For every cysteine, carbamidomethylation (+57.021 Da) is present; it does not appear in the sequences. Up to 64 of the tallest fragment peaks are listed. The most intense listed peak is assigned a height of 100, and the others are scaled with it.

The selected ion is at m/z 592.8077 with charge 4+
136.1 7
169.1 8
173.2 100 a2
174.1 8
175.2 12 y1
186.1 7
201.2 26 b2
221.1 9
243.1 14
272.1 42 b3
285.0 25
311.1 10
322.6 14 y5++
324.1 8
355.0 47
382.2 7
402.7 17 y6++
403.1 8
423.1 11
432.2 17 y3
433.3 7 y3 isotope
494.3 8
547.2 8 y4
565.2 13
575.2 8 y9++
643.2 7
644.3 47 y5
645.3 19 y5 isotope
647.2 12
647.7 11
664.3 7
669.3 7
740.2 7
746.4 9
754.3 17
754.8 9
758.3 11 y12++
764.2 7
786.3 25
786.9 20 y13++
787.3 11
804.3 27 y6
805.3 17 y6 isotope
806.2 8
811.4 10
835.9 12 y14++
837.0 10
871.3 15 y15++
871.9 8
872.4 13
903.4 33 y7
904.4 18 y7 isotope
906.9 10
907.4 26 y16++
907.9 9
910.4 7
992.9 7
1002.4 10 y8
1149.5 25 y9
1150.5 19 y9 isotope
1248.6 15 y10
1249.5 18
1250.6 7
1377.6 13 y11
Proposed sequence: SLANGLAAVGHEVFVVCPDKER
Confidence: confident
Alternatives: nothing close
Monoisotopic mass: 2367.2005 Da
Intensity explained: 58%
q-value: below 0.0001
Source protein: 5'-nucleotidase SurE (surE, Q10YV3)
Residues: 18-39
Taxon: Trichodesmium erythraeum
Observed mass: 2367.202 Da

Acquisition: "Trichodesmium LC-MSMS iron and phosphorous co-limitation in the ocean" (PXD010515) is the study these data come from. Sample from Trichodesmium erythraeum IMS101. Recorded for this sample: strain: IMS101. Proteins were subjected to digestion with trypsin. MS instrument: Orbitrap Fusion. Fragment m/z values are accurate only to about 0.5.